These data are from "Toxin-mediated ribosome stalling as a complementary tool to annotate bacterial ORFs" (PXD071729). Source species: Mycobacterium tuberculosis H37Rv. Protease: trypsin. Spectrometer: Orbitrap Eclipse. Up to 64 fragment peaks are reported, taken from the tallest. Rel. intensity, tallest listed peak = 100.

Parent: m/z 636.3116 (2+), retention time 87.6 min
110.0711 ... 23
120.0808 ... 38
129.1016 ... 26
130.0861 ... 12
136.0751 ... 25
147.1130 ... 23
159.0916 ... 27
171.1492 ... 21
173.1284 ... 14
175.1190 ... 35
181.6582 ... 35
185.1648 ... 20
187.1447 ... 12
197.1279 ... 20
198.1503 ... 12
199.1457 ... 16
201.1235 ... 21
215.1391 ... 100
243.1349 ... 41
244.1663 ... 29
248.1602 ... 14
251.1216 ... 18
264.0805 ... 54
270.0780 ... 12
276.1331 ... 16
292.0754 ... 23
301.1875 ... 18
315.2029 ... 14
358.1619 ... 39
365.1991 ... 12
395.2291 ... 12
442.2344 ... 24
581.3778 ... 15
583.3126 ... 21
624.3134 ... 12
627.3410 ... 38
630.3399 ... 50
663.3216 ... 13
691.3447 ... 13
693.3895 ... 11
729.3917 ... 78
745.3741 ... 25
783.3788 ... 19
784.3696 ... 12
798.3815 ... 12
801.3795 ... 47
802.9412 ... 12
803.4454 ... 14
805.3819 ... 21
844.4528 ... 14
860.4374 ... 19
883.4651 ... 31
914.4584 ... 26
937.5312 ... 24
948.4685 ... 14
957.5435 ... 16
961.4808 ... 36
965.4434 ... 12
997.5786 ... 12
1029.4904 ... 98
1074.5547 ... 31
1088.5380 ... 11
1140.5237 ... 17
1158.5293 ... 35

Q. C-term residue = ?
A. Lysine [K].

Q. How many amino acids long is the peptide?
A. 10 residues long.

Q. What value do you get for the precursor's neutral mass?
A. It is 1270.609 Da, since (m/z − 1.00728) × 2 gives that value.

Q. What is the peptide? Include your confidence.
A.
1. LEDIW[Dioxidation]STFTK [90%]

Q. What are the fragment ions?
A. immonium F at 120.0808, y1-18 at 129.1016, y1-17 at 130.0861, y1 at 147.1130, immonium W at 159.0916, a2 at 215.1391, b2 at 243.1349, y2 at 248.1602, b3 at 358.1619, y3 at 395.2291, y5 at 583.3126, y6 at 801.3795, y7 at 914.4584, y8 at 1029.4904, y9-18 at 1140.5237, y9 at 1158.5293

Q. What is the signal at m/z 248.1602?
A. The ion observed at m/z 248.1602 is y2. It represents the last 2 residues (TK), charge 1+.

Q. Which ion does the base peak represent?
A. m/z 215.1391 represents a2, namely the first 2 residues (LE), charge 1+, minus CO.

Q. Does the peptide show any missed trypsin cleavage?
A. Zero missed sites.

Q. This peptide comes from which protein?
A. DNA-directed RNA polymerase subunit beta' (rpoC, P9WGY7), residues 219 to 228.